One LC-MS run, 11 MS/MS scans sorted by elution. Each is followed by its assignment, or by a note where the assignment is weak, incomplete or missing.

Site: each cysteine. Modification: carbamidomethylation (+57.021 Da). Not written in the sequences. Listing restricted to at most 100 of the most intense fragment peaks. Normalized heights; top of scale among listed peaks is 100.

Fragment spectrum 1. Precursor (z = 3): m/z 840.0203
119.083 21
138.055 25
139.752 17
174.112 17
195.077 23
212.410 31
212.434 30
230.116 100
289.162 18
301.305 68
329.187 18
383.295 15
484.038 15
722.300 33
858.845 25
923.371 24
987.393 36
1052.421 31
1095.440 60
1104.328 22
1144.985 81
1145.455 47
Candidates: {"TQVSEGAEASDGESHGDGDREDGGR": "high, 90%"}
PTMs: none | Backbone bonds with an ion: 7 of 24
Identified fragments: 230.116 is b2 | 289.162 is y3 | 329.187 is b3 | 722.300 is y14 2+ | 858.845 is y17 2+ | 923.371 is y18 2+ | 987.393 is y20 2+ | 1095.440 is y22 2+ | 1144.985 is y23 2+

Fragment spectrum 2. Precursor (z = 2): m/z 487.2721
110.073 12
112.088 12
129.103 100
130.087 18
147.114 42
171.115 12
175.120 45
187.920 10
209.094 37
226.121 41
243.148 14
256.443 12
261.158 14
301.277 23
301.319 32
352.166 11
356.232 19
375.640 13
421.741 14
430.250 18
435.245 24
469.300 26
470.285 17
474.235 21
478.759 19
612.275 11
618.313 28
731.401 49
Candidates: {"NKLDELNK": "high, 90%"}
PTMs: none | Backbone bonds with an ion: 5 of 7
Identified fragments: 129.103 is y1-H2O | 130.087 is y1-NH3 | 147.114 is y1 | 226.121 is b2-NH3 | 243.148 is b2 | 261.158 is y2 | 356.232 is b3 | 421.741 is y7-NH3 2+ | 430.250 is y7 2+ | 478.759 is precursor-NH3 2+ | 618.313 is y5 | 731.401 is y6

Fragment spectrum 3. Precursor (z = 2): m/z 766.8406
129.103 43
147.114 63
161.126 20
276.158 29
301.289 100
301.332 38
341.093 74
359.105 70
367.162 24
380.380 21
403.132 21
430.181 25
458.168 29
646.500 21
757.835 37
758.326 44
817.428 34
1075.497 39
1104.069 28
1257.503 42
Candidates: {"[Gln->pyro-Glu]-QSCVEEQRQEEK": "high, 90%"}
PTMs: cyclisation to pyroglutamate on the N-terminus | Backbone bonds with an ion: 5 of 11
Identified fragments: 129.103 is y1-H2O | 147.114 is y1 | 276.158 is y2 | 341.093 is b3-H2O | 359.105 is b3 | 430.181 is a4 | 458.168 is b4 | 757.835 is precursor-H2O 2+ | 758.326 is precursor-NH3 2+ | 817.428 is y6 | 1075.497 is y8 | 1257.503 is b10

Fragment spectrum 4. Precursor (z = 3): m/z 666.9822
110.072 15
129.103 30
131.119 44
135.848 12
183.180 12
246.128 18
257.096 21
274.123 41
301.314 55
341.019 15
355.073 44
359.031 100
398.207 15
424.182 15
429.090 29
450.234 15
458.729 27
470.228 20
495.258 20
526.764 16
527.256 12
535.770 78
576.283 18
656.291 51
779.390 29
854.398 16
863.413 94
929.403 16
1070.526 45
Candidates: {"ICPEDKADPGHSEISSTR": "high, 90%"}
PTMs: only the fixed ones | Backbone bonds with an ion: 5 of 17
Identified fragments: 110.072 is H immonium | 246.128 is a2 | 274.123 is b2 | 450.234 is y4 | 458.729 is y8 2+ | 470.228 is internal PEDK | 526.764 is y10-H2O 2+ | 527.256 is y10-NH3 2+ | 535.770 is y10 2+ | 656.291 is internal PEDKAD | 779.390 is y7 | 854.398 is y16-H2O 2+ | 863.413 is y16 2+ | 929.403 is b8 | 1070.526 is y10

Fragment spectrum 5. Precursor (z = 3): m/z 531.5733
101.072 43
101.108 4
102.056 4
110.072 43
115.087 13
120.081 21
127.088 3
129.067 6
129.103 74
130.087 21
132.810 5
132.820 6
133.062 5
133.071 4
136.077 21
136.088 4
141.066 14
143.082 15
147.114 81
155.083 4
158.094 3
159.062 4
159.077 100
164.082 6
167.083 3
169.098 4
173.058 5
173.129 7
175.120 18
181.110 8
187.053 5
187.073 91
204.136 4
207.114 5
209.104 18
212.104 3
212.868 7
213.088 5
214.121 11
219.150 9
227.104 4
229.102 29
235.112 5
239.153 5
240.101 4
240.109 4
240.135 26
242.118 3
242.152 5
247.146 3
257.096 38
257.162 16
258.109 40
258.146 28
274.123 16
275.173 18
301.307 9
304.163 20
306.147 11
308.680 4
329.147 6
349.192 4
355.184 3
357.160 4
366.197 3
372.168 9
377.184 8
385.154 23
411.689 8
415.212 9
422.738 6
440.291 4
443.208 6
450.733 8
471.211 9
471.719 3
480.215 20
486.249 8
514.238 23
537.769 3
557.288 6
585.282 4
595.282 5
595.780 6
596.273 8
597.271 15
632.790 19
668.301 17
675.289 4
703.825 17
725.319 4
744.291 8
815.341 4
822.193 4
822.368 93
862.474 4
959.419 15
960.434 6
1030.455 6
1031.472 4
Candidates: {"DAAAAYAHPEYEER": "very high, 99%"}
PTMs: none | Backbone bonds with an ion: 11 of 13
Identified fragments: 102.056 is E immonium | 110.072 is H immonium | 115.087 is internal AA-CO | 136.077 is Y immonium | 143.082 is internal AA | 158.094 is y1-NH3 | 159.077 is a2 | 175.120 is y1 | 181.110 is internal AH-CO | 187.073 is b2 | 209.104 is internal AH | 214.121 is internal AAA | 227.104 is internal PE | 240.101 is b3-H2O | 258.109 is b3 | 304.163 is y2 | 306.147 is internal AAY | 329.147 is b4 | 372.168 is internal YAH | 377.184 is internal AAAY | 411.689 is y6 2+ | 443.208 is internal AYAH | 471.211 is y7-H2O 2+ | 480.215 is y7 2+ | 596.273 is y4 | 597.271 is y9 2+ | 632.790 is y10 2+ | 668.301 is y11 2+ | 703.825 is y12 2+ | 725.319 is y5 | 822.368 is y6 | 959.419 is y7 | 1030.455 is y8

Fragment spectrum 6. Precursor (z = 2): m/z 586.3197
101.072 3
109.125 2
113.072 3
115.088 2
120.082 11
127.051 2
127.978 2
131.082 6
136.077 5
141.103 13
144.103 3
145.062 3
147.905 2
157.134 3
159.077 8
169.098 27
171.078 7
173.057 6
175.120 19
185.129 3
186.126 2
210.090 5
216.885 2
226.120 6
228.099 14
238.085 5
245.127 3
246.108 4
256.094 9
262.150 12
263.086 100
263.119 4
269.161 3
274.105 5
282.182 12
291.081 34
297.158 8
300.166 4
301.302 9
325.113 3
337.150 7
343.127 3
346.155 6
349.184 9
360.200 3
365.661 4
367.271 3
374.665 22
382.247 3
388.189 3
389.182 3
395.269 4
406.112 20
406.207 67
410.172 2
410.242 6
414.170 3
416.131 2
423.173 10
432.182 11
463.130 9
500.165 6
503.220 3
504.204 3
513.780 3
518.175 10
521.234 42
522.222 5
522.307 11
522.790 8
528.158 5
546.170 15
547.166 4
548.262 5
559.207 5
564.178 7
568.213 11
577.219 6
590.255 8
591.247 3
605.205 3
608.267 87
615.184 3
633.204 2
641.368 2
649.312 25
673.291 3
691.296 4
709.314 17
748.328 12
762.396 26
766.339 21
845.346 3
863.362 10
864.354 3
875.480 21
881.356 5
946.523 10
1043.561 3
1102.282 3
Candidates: {"GAPALLTCVNR": "high, 90%"}
PTMs: only the fixed ones | Backbone bonds with an ion: 7 of 10
Identified fragments: 101.072 is a2 | 175.120 is y1 | 226.120 is b3 | 269.161 is a4 | 297.158 is b4 | 382.247 is a5 | 410.242 is b5 | 513.780 is y9-NH3 2+ | 548.262 is y4 | 649.312 is y5 | 762.396 is y6 | 875.480 is y7 | 946.523 is y8 | 1043.561 is y9

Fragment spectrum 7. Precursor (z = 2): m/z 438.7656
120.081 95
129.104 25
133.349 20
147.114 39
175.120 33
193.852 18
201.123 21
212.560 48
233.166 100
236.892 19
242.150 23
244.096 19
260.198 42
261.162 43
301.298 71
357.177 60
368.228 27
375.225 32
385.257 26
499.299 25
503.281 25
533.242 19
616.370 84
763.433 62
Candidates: {"IFLQDIK": "high, 95%"}
PTMs: none | Backbone bonds with an ion: 6 of 6
Identified fragments: 120.081 is F immonium | 129.104 is y1-H2O | 147.114 is y1 | 233.166 is a2 | 242.150 is internal LQ | 244.096 is internal QD | 260.198 is y2 | 261.162 is b2 | 357.177 is internal LQD | 375.225 is y3 | 503.281 is y4 | 616.370 is y5 | 763.433 is y6

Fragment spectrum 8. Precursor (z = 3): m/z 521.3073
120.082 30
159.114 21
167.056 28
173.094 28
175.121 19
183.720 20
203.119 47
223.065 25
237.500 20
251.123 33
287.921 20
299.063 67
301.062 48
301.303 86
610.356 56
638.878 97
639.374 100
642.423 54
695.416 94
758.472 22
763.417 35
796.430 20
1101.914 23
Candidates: {"ATLGPAVRPLPWQR": "moderate, 80%"}
Identified fragments: 173.094 is b2 | 175.121 is y1 | 610.356 is b7 | 638.878 is y11 2+ | 639.374 is y11 2+ 13C | 695.416 is y12 2+

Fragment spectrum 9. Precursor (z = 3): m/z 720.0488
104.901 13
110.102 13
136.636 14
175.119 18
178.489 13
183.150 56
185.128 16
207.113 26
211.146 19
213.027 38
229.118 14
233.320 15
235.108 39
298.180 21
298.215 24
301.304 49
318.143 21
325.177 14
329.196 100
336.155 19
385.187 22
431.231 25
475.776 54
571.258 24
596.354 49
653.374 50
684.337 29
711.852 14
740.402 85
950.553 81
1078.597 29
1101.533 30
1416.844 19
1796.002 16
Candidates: {"SFTLASSETGVGAPISGPGIPGR": "high, 90%"}
PTMs: none | Backbone bonds with an ion: 9 of 22
Identified fragments: 175.119 is y1 | 183.150 is internal PI-CO | 185.128 is internal LA | 207.113 is a2 | 211.146 is internal PI | 235.108 is b2 | 318.143 is b3-H2O | 329.196 is y3 | 336.155 is b3 | 431.231 is b4-H2O | 475.776 is y10 2+ | 596.354 is y6 | 653.374 is y7 | 740.402 is y8 | 950.553 is y10 | 1078.597 is y12

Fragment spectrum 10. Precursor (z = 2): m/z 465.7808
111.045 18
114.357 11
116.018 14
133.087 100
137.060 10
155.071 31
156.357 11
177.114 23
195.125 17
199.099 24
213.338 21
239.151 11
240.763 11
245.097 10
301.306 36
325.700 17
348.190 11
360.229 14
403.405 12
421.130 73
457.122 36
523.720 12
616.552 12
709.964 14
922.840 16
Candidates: no reliable match

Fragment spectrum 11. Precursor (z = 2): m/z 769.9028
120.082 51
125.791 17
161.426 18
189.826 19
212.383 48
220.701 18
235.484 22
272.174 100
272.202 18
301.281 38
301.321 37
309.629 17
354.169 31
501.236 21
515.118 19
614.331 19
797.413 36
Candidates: {"[Gln->pyro-Glu]-QLEFLQPLAEDPR": "high, 90%"}
PTMs: cyclisation to pyroglutamate on the N-terminus | Backbone bonds with an ion: 4 of 12
Identified fragments: 120.082 is F immonium | 272.174 is y2 | 354.169 is b3 | 501.236 is b4 | 797.413 is y7

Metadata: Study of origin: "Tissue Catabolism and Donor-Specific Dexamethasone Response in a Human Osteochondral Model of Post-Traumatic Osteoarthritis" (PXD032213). Source species: Homo sapiens. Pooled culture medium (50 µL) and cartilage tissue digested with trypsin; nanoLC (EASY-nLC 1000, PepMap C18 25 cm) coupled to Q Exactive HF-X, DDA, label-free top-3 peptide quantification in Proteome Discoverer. Recorded for this sample: material: explant culture medium; clinical group: normal (Collins grade 0-1); treatment: no treatment; time: pooled medium days 3-21; medium: low-glucose phenol red-free DMEM. Proteins were cut into peptides with trypsin. The fragmentation method was HCD, and the measurements were made on Q Exactive HF-X.